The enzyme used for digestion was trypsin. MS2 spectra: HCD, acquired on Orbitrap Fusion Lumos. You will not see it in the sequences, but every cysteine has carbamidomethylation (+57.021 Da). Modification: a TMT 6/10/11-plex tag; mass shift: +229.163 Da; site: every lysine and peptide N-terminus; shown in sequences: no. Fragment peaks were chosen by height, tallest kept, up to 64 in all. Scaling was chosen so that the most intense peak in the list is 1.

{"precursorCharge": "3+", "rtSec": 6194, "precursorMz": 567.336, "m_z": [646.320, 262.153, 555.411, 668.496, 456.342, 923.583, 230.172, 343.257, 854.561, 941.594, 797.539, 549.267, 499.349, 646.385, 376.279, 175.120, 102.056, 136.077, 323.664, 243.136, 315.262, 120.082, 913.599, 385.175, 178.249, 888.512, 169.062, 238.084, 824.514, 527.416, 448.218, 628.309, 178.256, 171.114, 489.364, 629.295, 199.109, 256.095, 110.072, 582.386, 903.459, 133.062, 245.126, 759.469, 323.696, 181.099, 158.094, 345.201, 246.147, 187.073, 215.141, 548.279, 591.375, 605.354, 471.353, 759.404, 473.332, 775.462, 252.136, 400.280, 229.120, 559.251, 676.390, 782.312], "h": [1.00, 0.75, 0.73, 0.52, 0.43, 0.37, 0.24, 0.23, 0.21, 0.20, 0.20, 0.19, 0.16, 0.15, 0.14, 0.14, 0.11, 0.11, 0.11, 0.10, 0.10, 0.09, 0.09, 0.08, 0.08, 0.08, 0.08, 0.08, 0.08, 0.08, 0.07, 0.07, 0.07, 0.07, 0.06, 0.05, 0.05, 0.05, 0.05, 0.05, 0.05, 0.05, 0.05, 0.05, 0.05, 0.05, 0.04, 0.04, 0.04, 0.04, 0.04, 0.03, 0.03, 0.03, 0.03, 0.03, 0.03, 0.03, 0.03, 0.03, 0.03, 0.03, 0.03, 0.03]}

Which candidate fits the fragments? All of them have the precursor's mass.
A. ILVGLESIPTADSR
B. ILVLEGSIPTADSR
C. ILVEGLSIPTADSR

Option B. Count of matched b and y ions: 12 for A, 15 for B and 12 for C.

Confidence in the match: almost certain, 99%
Peaks accounted for:
y6+ 646.320
y2+ 262.153
b3+ 555.411
b4+ 668.496
b2+ 456.342
b7-H2O+ 923.583
intact tag 230.172
b1+ 343.257
b6+ 854.561
b7+ 941.594
b5+ 797.539
y5+ 549.267
y1+ 175.120
Imm-E 102.056
y6++ 323.664
int. LE 243.136
a1+ 315.262
a7+ 913.599
int. PTAD 385.175
int. EG-H2O 169.062
a3+ 527.416
y4+ 448.218
y6-H2O+ 628.309
int. PT-CO 171.114
y6-NH3+ 629.295
int. PT 199.109
y9+ 903.459
y2-NH3+ 245.126
int. PT-H2O 181.099
y1-NH3+ 158.094
int. EG 187.073
int. LE-CO 215.141
y7+ 759.404